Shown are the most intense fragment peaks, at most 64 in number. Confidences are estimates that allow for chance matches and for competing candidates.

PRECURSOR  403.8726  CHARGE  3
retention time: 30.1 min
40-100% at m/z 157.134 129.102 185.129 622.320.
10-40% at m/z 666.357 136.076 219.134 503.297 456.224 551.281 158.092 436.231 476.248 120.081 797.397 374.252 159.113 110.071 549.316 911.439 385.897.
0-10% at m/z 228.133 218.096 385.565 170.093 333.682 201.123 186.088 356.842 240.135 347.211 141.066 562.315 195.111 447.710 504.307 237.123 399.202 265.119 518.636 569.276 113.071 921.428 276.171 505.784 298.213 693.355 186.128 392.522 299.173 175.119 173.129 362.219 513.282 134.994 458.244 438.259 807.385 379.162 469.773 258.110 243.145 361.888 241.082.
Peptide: NALNMYEARK [high]
Elemental formula: C51H84N16O16S
Error: -1.0 ppm
Matched intensity: 31%
Bonds covered: 6 of 9
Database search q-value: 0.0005
Protein: Protein bicaudal C homolog 1 (BICC1, Q9H694)
Taxon: Homo sapiens
Neutral mass: 1208.596 Da
Order not shown by the fragments: N1-A2, A8-K10
Fragment assignments: 129.102 is y1-H2O; 136.076 is Imm-Y; 158.092 is a2; 186.088 is b2; 243.145 is y4-H2O^2; 299.173 is b3; 333.682 is y5^2; 374.252 is y3; 399.202 is y6^2; 447.710 is y7-NH3^2; 456.224 is y7^2; 503.297 is y4; 666.357 is y5; 797.397 is y6; 911.439 is y7

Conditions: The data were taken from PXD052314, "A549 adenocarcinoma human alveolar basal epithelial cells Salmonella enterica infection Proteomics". The study covers Escherichia coli and Homo sapiens. Sample details: strain: A549; material: cells. These are peptides measured without any protease digest. Tandem mass spectra were obtained on Orbitrap Exploris 480 by means of HCD fragmentation.